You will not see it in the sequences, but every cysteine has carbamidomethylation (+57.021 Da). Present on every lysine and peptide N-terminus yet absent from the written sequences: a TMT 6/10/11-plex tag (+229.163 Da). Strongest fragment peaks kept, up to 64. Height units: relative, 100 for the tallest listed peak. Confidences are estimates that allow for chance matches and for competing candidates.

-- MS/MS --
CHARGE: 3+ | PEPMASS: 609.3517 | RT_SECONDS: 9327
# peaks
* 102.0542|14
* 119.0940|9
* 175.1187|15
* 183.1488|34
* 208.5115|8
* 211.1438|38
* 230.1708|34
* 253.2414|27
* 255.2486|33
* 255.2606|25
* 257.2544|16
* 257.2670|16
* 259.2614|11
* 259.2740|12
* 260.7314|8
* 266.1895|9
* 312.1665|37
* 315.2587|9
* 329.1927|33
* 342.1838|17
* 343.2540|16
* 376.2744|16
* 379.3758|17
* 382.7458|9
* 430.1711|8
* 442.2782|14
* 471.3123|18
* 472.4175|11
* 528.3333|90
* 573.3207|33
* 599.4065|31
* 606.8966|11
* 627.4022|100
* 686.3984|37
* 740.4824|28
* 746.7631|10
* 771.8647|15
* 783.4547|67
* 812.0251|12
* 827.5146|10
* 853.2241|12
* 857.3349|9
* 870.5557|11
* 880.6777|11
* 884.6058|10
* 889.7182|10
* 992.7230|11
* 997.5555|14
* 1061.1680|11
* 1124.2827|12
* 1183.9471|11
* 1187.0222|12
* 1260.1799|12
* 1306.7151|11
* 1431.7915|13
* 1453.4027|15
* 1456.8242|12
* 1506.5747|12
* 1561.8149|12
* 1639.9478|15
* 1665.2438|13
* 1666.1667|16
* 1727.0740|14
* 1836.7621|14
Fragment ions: 627.40 b4, 528.33 b3, 783.45 y7, 211.14 PL internal, 312.17 y3-NH3, 686.40 y6, 183.15 PL-CO internal, 230.17 whole tag, 329.19 y3, 573.32 y5, 599.41 a4, 740.48 b5, 471.31 b2, 342.18 PLM internal, 343.25 b1, 175.12 y1, 102.05 E immonium, 442.28 y4, 827.51 b6, 315.26 a1
Suggested sequence: LQGVLSSEPLMLPGR
P(correct): 0.99
Modifications: only the fixed ones | Monoisotopic mass: 1825.0334 Da | Precursor mass error: -0.1 ppm | Bond coverage: 12 of 14 | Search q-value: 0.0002 | Protein: NAD(P) transhydrogenase, mitochondrial (MGAL_10B079845, A0A8B6HSX3) | Position in protein: 744-758 | Order not shown by the fragments: S7-E8, P13-G14

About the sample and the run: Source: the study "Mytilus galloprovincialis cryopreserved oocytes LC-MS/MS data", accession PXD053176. Derived from Mytilus galloprovincialis. The sample: material: oocytes; multiplexed conditions: seawater control, DMSO 1.5 M, ethylene glycol 1.5 M, each cryoprotectant with flash freezing or monitored slow freezing; fraction: 6. The enzyme used for digestion was trypsin. The experiment used LTQ Orbitrap Elite as its mass spectrometer.